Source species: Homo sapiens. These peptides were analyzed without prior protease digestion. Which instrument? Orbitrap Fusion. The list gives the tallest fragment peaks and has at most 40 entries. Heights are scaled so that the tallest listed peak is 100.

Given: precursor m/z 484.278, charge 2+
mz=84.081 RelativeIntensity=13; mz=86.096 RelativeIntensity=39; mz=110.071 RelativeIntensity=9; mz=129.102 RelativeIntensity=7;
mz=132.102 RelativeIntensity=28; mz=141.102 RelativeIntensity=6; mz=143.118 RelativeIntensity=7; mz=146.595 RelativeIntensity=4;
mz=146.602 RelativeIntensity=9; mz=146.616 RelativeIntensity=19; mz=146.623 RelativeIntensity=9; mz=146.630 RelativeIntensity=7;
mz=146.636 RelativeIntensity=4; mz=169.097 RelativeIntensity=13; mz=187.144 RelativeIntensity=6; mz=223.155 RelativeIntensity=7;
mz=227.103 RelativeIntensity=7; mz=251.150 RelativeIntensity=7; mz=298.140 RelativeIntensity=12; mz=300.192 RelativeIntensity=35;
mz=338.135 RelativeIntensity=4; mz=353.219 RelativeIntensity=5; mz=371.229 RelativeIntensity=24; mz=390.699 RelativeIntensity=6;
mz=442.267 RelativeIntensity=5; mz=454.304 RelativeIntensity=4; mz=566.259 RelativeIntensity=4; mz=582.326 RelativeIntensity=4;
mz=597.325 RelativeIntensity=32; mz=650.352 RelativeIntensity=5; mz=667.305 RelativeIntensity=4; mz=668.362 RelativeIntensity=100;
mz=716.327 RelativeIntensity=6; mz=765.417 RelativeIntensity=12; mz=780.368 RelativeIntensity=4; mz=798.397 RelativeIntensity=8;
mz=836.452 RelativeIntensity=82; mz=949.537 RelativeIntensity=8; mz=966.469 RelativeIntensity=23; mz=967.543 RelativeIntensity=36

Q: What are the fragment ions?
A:
y1 132.10
y3 300.19
b3 371.23
b5 597.33
b6 668.36
b7 765.42
b8 836.45
b3-18 353.22
b6-18 650.35
precursor 967.54
int(AP-28) 141.10
int(AP) 169.10
int(EP) 227.10
int(PEA) 298.14
immonium K-17 84.08
immonium L/I 86.10

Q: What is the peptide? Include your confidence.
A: KLEPEAPAL (prob. 99%)

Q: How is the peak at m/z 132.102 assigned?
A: What appears at m/z 132.102 is y1, namely the last residue (L), charge 1+.

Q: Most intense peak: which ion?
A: For m/z 668.362, the assignment is b6: the first 6 residues (KLEPEA), charge 1+.